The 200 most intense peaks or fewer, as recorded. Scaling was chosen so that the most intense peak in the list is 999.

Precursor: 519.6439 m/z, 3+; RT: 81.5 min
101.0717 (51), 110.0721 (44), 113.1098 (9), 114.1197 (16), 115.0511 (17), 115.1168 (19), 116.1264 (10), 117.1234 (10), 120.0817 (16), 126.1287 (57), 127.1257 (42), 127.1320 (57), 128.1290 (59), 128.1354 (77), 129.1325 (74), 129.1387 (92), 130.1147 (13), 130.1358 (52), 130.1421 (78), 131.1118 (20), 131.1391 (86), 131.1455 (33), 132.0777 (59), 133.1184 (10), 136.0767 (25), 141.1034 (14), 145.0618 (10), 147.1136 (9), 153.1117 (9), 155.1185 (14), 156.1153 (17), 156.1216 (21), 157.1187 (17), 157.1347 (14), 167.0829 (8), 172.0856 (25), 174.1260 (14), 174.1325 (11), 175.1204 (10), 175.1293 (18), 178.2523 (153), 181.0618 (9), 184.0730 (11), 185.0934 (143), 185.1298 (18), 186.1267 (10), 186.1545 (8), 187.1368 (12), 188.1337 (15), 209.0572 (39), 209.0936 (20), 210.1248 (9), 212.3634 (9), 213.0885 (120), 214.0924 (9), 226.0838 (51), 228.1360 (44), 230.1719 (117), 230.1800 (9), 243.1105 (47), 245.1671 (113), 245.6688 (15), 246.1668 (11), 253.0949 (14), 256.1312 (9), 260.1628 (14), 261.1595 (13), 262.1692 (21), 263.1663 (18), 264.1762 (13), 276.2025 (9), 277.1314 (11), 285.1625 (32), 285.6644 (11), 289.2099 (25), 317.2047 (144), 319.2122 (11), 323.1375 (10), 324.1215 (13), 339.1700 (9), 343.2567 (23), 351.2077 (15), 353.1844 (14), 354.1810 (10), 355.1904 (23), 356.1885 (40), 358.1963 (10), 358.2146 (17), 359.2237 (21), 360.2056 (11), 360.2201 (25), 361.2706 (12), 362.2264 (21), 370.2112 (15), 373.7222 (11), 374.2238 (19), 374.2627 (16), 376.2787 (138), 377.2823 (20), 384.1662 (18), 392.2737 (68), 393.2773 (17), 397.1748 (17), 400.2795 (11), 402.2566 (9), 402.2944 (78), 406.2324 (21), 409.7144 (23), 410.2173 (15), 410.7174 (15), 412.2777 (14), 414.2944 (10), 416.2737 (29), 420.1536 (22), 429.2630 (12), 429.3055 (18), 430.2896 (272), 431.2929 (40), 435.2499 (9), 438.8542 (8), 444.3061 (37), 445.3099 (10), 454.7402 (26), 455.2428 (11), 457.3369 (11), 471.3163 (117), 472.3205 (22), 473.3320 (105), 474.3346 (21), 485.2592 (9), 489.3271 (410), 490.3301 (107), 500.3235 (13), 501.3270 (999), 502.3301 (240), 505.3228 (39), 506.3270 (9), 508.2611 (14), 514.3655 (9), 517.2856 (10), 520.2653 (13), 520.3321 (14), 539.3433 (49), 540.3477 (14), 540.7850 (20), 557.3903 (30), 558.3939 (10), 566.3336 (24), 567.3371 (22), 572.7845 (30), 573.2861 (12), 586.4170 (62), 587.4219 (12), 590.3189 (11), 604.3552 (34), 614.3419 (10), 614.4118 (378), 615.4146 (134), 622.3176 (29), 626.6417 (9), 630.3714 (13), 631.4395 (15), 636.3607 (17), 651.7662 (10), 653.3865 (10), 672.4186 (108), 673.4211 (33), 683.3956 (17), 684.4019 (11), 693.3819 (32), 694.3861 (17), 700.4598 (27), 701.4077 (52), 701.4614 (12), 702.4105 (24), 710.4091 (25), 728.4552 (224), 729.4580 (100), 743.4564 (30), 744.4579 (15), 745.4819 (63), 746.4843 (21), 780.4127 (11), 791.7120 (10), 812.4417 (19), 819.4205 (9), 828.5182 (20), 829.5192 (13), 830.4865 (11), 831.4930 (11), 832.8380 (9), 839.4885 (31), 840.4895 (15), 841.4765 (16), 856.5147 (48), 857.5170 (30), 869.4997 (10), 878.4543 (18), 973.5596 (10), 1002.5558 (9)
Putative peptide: [TMT6plex]-SIAINQPDP[Oxidation]K[TMT6plex] (confidence 0.90)
Molecular formula: C63[13C]8H119N15[15N]2O21
Cleavages seen: 9 of 9
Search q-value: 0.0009
Taxon: Desulfitobacterium hafniense
Neutral mass: 1555.910 Da
Residues whose order the peaks leave open: none
Fragment matches: 376.2787 is y1+; 489.3271 is y2+; 245.1671 is y2++; 604.3552 is y3+; 701.4077 is y4+; 351.2077 is y4++; 317.2047 is b1+; 430.2896 is b2+; 501.3270 is b3+; 614.4118 is b4+; 728.4552 is b5+; 856.5147 is b6+; 471.3163 is y2-H2O+; 683.3956 is y4-H2O+; 812.4417 is y5-NH3+; 406.2324 is y5-H2O++; 412.2777 is b2-H2O+; 839.4885 is b6-NH3+; 289.2099 is a1+; 402.2944 is a2+; 473.3320 is a3+; 586.4170 is a4+; 700.4598 is a5+; 828.5182 is a6+; 157.1347 is int. IA-CO; 185.0934 is int. PD-CO; 185.1298 is int. IA; 213.0885 is int. PD; 228.1360 is int. IN; 243.1105 is int. NQ; 101.0717 is immonium Q; 230.1719 is intact tag; 126.1287 is tag reporter; 127.1257 is tag reporter; 127.1320 is tag reporter; 128.1290 is tag reporter; 128.1354 is tag reporter; 129.1325 is tag reporter; 129.1387 is tag reporter; 130.1358 is tag reporter; 130.1421 is tag reporter; 131.1391 is tag reporter; 131.1455 is tag reporter; 214.0924 is int. PD isotope; 245.6688 is y2++ isotope; 377.2823 is y1+ isotope; 431.2929 is b2+ isotope; 472.3205 is y2-H2O+ isotope; 474.3346 is a3+ isotope; 490.3301 is y2+ isotope; 502.3301 is b3+ isotope; 587.4219 is a4+ isotope; 615.4146 is b4+ isotope; 684.4019 is y4-H2O+ isotope; 701.4614 is a5+ isotope; 702.4105 is y4+ isotope; 729.4580 is b5+ isotope; 829.5192 is a6+ isotope; 840.4895 is b6-NH3+ isotope; 857.5170 is b6+ isotope

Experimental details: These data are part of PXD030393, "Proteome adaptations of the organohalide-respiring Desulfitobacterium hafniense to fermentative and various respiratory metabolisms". Taxon: Desulfitobacterium hafniense DCB-2. Conditions of this sample: strain: DCB-2; material: cells; extract: OFF-Gel peptide fraction; fraction: 03. The proteins underwent trypsin digestion. Fragmentation: HCD; instrument: Orbitrap Fusion Lumos.